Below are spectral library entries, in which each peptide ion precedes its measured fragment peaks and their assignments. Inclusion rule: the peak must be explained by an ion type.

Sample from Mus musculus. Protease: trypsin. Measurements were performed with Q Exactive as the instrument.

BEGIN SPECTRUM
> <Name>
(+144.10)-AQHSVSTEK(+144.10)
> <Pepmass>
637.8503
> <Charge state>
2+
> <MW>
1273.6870
m/z & int & Ion \\
110.071 & 16 & Imm-H \\
145.108 & 46 & intact tag \\
216.145 & 27 & b(1) \\
291.215 & 81 & y(1) \\
344.206 & 40 & b(2) \\
420.257 & 43 & y(2) \\
453.268 & 20 & a(3) \\
457.248 & 20 & y(7)-H2O²⁺ \\
521.306 & 19 & y(3) \\
550.285 & 34 & b(4)-H2O \\
608.339 & 70 & y(4) \\
707.404 & 30 & y(5) \\
794.436 & 100 & y(6) \\
931.496 & 41 & y(7) \\
END SPECTRUM
Posterior probability: 99%

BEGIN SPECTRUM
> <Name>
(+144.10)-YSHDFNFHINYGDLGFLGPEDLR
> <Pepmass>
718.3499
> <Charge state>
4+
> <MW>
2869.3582
m/z & int & Ion \\
110.071 & 21 & Imm-H \\
120.081 & 76 & Imm-F \\
127.087 & 6 & int(GP-CO) \\
136.076 & 8 & Imm-Y \\
145.109 & 6 & intact tag \\
155.082 & 4 & int(GP) \\
158.092 & 4 & y(1)-NH3 \\
175.119 & 18 & y(1) \\
199.108 & 3 & int(PE-CO) \\
227.103 & 3 & int(PE) \\
228.134 & 3 & int(IN) \\
250.119 & 4 & int(NY-CO) \\
271.176 & 5 & y(2)-NH3 \\
278.113 & 4 & int(NY) \\
288.203 & 85 & y(2) \\
308.173 & 6 & b(1) \\
315.166 & 20 & y(5)²⁺ \\
324.149 & 3 & b(4)²⁺ \\
336.119 & 3 & int(YGD) \\
342.129 & 9 & int(PED) \\
343.677 & 4 & y(6)²⁺ \\
399.151 & 4 & int(GPED) \\
403.230 & 11 & y(3) \\
450.162 & 4 & int(NYGD) \\
454.705 & 7 & b(6)²⁺ \\
473.891 & 4 & b(10)³⁺ \\
504.269 & 4 & a(3) \\
528.240 & 7 & b(7)²⁺ \\
585.594 & 4 & b(13)³⁺ \\
596.769 & 36 & b(8)²⁺ \\
629.326 & 35 & y(5) \\
647.291 & 20 & b(4) \\
653.311 & 12 & b(9)²⁺ \\
669.321 & 7 & y(6)-NH3 \\
686.347 & 100 & y(6) \\
710.333 & 27 & b(10)²⁺ \\
791.864 & 9 & b(11)²⁺ \\
794.360 & 5 & b(5) \\
799.431 & 28 & y(7) \\
820.375 & 7 & b(12)²⁺ \\
868.883 & 4 & b(13)-H2O²⁺ \\
869.378 & 9 & b(13)-NH3²⁺ \\
877.888 & 46 & b(13)²⁺ \\
908.402 & 15 & b(6) \\
934.432 & 4 & b(14)²⁺ \\
946.499 & 5 & y(8) \\
954.431 & 3 & b(15)-NH3²⁺ \\
962.941 & 16 & b(15)²⁺ \\
1003.520 & 6 & y(9) \\
1027.477 & 6 & b(16)-H2O²⁺ \\
1055.471 & 26 & b(7) \\
1164.533 & 4 & a(8) \\
1192.530 & 10 & b(8) \\
1305.613 & 4 & b(9) \\
END SPECTRUM
Posterior probability: 99%